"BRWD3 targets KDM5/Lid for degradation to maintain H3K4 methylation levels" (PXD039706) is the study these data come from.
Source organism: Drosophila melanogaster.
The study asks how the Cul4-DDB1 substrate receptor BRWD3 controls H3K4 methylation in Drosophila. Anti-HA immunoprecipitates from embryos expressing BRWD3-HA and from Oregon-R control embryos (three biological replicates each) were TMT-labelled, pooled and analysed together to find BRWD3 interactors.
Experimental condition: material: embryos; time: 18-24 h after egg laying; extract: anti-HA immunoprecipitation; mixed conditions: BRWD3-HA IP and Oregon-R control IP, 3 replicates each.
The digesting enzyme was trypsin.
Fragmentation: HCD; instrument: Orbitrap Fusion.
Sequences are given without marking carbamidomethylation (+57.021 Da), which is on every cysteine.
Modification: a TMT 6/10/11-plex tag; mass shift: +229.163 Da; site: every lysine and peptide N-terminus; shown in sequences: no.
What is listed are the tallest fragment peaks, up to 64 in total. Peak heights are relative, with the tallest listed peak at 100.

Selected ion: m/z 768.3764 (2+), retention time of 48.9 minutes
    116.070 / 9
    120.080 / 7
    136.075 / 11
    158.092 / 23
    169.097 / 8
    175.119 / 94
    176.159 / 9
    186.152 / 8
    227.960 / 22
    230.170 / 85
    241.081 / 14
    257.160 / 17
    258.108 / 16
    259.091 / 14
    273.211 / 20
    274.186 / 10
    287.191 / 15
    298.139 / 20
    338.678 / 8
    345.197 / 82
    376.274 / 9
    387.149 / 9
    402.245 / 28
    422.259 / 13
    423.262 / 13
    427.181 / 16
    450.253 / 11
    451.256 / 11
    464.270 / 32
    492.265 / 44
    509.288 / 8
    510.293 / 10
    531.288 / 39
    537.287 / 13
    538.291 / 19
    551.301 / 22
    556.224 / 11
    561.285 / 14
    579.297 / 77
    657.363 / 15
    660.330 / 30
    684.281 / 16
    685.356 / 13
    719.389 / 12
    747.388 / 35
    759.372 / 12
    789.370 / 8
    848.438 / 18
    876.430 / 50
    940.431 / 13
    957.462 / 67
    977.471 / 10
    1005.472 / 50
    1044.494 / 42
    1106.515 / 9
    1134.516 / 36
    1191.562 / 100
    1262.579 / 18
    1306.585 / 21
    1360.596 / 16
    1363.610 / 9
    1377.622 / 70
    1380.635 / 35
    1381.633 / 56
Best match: DFSPAEEEQVR, probability 90%
Chemical formula: C63[13C]4H103N16[15N]O24; Theoretical neutral mass: 1534.7466 Da; Bonds covered: 9 of 10; Source protein: GEO01111p1 (SkpA, O77430); Protein positions: 143-153; Order not shown by the fragments: P4-A5
Peaks accounted for: 175.119 y1, 274.186 y2, 402.245 y3, 531.288 y4, 660.330 y5, 789.370 y6, 957.462 y8, 1044.494 y9, 1191.562 y10, 345.197 b1, 492.265 b2, 579.297 b3, 747.388 b5, 876.430 b6, 1005.472 b7, 1134.516 b8, 1262.579 b9, 158.092 y1-NH3, 257.160 y2-NH3, 940.431 y8-NH3, 561.285 b3-H2O, 464.270 a2, 551.301 a3, 719.389 a5, 848.438 a6, 977.471 a7, 1106.515 a8, 759.372 parent-H2O²⁺, 169.097 internal PA, 241.081 internal EE-H2O, 258.108 internal EQ, 259.091 internal EE, 298.139 internal PAE, 387.149 internal EEQ, 427.181 internal PAEE, 556.224 internal PAEEE, 684.281 internal PAEEEQ, 120.080 imm F, 230.170 cleaved tag